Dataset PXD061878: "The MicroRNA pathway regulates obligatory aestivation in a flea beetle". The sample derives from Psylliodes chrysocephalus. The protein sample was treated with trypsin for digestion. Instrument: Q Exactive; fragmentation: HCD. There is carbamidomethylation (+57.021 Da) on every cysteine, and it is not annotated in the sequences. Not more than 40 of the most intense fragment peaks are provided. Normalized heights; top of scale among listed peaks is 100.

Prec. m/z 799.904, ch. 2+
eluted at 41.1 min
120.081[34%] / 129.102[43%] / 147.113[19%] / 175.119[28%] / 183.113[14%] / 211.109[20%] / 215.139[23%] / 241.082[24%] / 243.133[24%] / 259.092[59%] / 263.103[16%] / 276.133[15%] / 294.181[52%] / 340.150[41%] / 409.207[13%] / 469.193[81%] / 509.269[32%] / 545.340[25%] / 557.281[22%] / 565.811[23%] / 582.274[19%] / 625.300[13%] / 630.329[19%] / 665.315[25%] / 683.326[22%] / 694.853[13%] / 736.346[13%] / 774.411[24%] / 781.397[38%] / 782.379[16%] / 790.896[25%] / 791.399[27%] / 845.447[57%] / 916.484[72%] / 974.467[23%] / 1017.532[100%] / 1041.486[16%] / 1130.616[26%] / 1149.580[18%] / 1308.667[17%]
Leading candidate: (pyro)-QVEELTAANDKLER
Match confidence: 99%
Chemical formula: C67H111N19O26
Theoretical neutral mass: 1597.7948 Da
Matched intensity: 70%
Protein: Myosin heavy chain, non-muscle (PSYICH_LOCUS2261, A0A9P0CKH4)
Position in protein: 1416-1429
Protein's organism: Psylliodes chrysocephalus
Observed mass: 1597.793 Da
Fragment matches: 175.12: y1 | 183.11: a2 | 211.11: b2 | 215.14: internal-LT | 241.08: internal-EE-H2O | 243.13: internal-EL | 259.09: internal-EE | 340.15: b3 | 469.19: b4 | 509.27: y9^2+ | 545.34: y4 | 565.81: y10^2+ | 582.27: b5 | 630.33: y11^2+ | 665.32: b6-H2O | 683.33: b6 | 694.85: y12^2+ | 736.35: b7-H2O | 774.41: y6 | 790.90: parent-H2O^2+ | 791.40: parent-NH3^2+ | 845.45: y7 | 916.48: y8 | 1017.53: y9 | 1130.62: y10